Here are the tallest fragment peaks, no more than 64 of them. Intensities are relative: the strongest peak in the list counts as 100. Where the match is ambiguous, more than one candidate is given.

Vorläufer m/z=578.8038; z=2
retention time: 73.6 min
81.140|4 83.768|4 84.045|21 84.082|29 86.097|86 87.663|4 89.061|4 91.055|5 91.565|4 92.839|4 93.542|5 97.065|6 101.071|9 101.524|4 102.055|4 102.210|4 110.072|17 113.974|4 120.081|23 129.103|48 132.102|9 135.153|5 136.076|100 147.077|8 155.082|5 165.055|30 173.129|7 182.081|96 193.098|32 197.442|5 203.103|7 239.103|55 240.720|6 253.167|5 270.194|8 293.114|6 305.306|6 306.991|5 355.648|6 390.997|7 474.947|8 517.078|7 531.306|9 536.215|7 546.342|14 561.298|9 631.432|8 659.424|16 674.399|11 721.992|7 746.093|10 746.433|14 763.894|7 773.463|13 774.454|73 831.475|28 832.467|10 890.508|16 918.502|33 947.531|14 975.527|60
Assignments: 182.081 (y1+ +Y), 239.103 (y2+ +G), 270.194 (b2+ +IR), 546.342 (b4+ +YI), 659.424 (b5+ +L), 774.454 (b6+ +D), 831.475 (b7+ +G), 918.502 (b8+ +S), 975.527 (b9+ +G), 253.167 (b2-NH3+), 631.432 (a5+), 890.508 (a8+), 947.531 (a9+), 86.097 (immonium L/I), 136.076 (immonium Y)
Peptide: IRYILDGSGY (confidence 0.99)
Modifications: none
Molecular formula: C53H81N13O16
Calculated mass: 1155.5924 Da
Precursor error: +0.5 ppm
Intensity explained: 57%
Cleavages seen: 7 of 9
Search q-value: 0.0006
Protein's organism: Homo sapiens
Measured neutral mass: 1155.593 Da
Residues whose order the peaks leave open: I1-R2, Y3-I4

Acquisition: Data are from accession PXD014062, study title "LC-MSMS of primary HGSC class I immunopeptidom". Organism: Homo sapiens. Experimental condition: material: ovarian tumor tissue; clinical group: high-grade serous ovarian carcinoma; extract: MHC class I immunoprecipitated peptides (W6/32). The spectra come from peptides that were not subjected to protease digestion. The instrument in this experiment was Q Exactive HF.